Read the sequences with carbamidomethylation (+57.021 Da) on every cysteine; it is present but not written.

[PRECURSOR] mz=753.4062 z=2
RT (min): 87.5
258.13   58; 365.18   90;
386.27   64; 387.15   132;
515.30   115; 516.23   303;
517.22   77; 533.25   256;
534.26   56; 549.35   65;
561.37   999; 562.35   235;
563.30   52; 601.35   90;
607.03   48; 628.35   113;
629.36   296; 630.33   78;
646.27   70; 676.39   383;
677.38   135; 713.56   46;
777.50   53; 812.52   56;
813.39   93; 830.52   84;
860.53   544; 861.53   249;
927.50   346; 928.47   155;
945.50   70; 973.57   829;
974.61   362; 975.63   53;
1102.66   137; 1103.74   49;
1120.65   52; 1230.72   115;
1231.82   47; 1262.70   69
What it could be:
  QFQELLADPVFAK, 0.99
Calculated monoisotopic mass: 1504.7926 Da
Mass error: +3.5 ppm
Matched intensity: 91%
Bonds covered: 7 of 12
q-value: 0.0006
Protein match: ABC3 transporter permease C-terminal domain-containing protein (mhp452, Q600K3)
Species: Mesomycoplasma hyopneumoniae
Neutral mass: 1504.798 Da
Matched peaks:
258.13   58 b2-18; 365.18   90 y3;
386.27   64 b3-18; 387.15   132 b3-17;
515.30   115 b4-18; 516.23   303 b4-17;
517.22   77 b4-17+i; 533.25   256 b4;
534.26   56 b4+i; 549.35   65 none;
561.37   999 y5; 562.35   235 y5+i;
563.30   52 none; 601.35   90 none;
607.03   48 y11-18^2; 628.35   113 b5-18;
629.36   296 b5-17; 630.33   78 b5-17+i;
646.27   70 b5; 676.39   383 y6;
677.38   135 y6+i; 713.56   46 none;
777.50   53 none; 812.52   56 b7-18;
813.39   93 b7-17; 830.52   84 b7;
860.53   544 y8; 861.53   249 y8+i;
927.50   346 b8-18; 928.47   155 none;
945.50   70 b8; 973.57   829 y9;
974.61   362 y9+i; 975.63   53 none;
1102.66   137 y10; 1103.74   49 y10+i;
1120.65   52 none; 1230.72   115 y11;
1231.82   47 y11+i; 1262.70   69 none

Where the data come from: Organisms in this study: Mesomycoplasma hyopneumoniae 232 and Mycoplasma feriruminatoris. Whole-proteome label-free shotgun comparison of a slow-growing mycoplasma (M. hyopneumoniae) and a fast-growing one (M. feriruminatoris) to study proteome features linked to growth rate. Cells of each species were grown in their own medium, lysed with urea or SDS buffer, with two biological replicates per condition and species. The sample: strain: 232; material: cells; medium: Hayflick medium without glucose with 0.5% sodium pyruvate; time: 48 h growth. Proteins were subjected to digestion with trypsin. Fragmentation by CID; spectra measured on LTQ Orbitrap Velos. Fragment m/z values are accurate only to about 0.5.